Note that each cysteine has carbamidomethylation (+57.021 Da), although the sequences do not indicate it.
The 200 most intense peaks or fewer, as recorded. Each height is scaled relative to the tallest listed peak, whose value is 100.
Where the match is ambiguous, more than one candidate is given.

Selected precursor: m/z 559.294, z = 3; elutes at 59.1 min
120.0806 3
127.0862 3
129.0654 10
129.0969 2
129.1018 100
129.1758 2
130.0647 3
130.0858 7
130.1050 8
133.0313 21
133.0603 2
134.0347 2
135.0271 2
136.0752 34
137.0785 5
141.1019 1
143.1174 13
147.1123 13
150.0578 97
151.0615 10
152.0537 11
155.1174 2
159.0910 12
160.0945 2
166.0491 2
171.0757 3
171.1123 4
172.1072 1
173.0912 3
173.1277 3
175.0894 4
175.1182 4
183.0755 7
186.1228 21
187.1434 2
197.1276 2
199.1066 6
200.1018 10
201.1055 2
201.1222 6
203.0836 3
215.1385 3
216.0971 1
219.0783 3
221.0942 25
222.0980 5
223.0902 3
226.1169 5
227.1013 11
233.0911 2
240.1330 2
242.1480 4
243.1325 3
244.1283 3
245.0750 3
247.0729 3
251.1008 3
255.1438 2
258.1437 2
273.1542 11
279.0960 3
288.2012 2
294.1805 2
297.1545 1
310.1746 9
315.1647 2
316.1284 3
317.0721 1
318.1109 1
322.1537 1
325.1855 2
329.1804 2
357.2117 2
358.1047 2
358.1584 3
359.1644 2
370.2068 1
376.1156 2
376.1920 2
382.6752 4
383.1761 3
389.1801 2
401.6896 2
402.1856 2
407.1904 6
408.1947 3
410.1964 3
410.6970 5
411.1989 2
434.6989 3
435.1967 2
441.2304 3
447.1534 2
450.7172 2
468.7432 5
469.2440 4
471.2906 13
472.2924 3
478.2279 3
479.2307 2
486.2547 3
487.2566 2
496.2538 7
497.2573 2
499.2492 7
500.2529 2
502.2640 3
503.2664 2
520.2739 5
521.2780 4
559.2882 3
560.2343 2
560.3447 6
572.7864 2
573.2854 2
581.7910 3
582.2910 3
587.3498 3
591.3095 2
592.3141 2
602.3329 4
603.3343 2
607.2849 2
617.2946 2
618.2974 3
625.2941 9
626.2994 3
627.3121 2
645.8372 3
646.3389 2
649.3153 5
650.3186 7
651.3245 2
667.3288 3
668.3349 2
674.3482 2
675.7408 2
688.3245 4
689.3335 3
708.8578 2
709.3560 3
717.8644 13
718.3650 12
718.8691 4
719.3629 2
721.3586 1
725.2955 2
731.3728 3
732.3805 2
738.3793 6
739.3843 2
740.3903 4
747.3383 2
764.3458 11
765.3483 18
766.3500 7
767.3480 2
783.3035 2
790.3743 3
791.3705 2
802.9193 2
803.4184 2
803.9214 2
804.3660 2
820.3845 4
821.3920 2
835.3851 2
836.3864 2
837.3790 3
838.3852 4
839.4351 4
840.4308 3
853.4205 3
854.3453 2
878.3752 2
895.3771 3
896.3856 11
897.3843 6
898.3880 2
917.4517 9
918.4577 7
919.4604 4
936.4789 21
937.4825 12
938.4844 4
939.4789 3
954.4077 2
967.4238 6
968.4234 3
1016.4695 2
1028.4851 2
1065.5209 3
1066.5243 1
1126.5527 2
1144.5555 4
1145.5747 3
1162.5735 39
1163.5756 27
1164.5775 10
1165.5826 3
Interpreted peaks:
147.1123: y(1) +K
310.1746: y(2) +Y
496.2538: y(3) +W
625.2941: y(4) +E
738.3793: y(5) +I
936.4789: y(7) +PT
468.7432: y(7)++
1065.5209: y(8) +E
1162.5735: y(9) +P
581.7910: y(9)++
645.8372: y(10)++ +K
674.3482: y(11)++ +G
717.8644: y(12)++ +S
802.9193: y(14)++ +GI
129.0654: b(2) +AG
242.1480: b(3) +I
329.1804: b(4) +S
740.3903: b(8)
129.1018: y(1)-H2O
130.0858: y(1)-NH3
607.2849: y(4)-H2O
721.3586: y(5)-NH3
1144.5555: y(9)-H2O
572.7864: y(9)-H2O++
708.8578: y(12)-H2O++
709.3560: y(12)-NH3++
559.2882: precursor+++
240.1330: int(GIS-H2O)
255.1438: int(SGK-H2O)
258.1437: int(GIS)
273.1542: int(SGK)
315.1647: int(GISG)
370.2068: int(SGKP)
441.2304: int(EPTI)
627.3121: int(PTIEW)
667.3288: int(PEPTIE)
790.3743: int(PTIEWY)
136.0752: Y immonium
159.0910: W immonium
137.0785: Y immonium isotope
160.0945: W immonium isotope
469.2440: y(7)++ isotope
497.2573: y(3) isotope
573.2854: y(9)-H2O++ isotope
582.2910: y(9)++ isotope
626.2994: y(4) isotope
646.3389: y(10)++ isotope
668.3349: int(PEPTIE) isotope
718.3650: y(12)++ isotope
718.8691: y(12)++ 2nd isotope
739.3843: y(5) isotope
791.3705: int(PTIEWY) isotope
803.4184: y(14)++ isotope
803.9214: y(14)++ 2nd isotope
937.4825: y(7) isotope
938.4844: y(7) 2nd isotope
1066.5243: y(8) isotope
1163.5756: y(9) isotope
1164.5775: y(9) 2nd isotope
1165.5826: y(9) 3rd isotope
Shortlist:
- AGISGKPEPTIEWYK	99%
Monoisotopic mass: 1674.8617 Da
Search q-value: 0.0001
Protein's organism: Mus musculus
Observed mass: 1674.860 Da

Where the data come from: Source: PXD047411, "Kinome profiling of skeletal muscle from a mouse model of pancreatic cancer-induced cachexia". The origin of the sample is Mus musculus. The study examines how pancreatic cancer-induced cachexia changes the active kinome of skeletal muscle. Mice received orthotopic pancreatic cancer cells or a sham surgery. Quadriceps muscle was collected when tumour-bearing mice showed cachexia and was profiled by kinase inhibitor bead enrichment and LC-MS/MS. Conditions of this sample: strain: C57BL/6J; material: quadriceps muscle; extract: multiplexed kinase inhibitor bead enrichment. Peptides were generated by digestion with trypsin. The spectra come from Q Exactive HF, and fragmentation was by HCD.